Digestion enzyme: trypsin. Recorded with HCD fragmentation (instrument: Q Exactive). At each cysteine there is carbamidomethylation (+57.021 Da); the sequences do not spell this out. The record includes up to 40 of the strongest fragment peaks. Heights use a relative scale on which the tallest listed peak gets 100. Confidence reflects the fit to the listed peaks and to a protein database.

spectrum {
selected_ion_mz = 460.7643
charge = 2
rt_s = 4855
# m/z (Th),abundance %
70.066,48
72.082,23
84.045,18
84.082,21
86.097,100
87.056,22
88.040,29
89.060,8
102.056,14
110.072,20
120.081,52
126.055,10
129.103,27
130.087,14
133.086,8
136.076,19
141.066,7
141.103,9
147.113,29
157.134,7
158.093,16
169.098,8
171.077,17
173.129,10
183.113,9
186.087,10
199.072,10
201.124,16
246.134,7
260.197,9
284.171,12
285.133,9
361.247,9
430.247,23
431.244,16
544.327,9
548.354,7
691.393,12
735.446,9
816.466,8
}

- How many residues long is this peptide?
  8 residues.

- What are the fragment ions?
  imm. K-NH3 (84.082) | imm. L/I (86.097) | a1+ (87.056) | imm. F (120.081) | y1-H2O+ (129.103) | y1-NH3+ (130.087) | y1+ (147.113) | a2+ (158.093) | b2+ (186.087) | y2+ (260.197) | y3+ (361.247) | y6+ (735.446)

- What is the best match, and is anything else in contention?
  - NANFITLK	98%

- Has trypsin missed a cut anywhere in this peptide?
  The peptide contains none.

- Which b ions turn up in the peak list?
  b2.

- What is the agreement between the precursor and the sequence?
  We calculate m/z 460.7636, so the error is +1.4 ppm.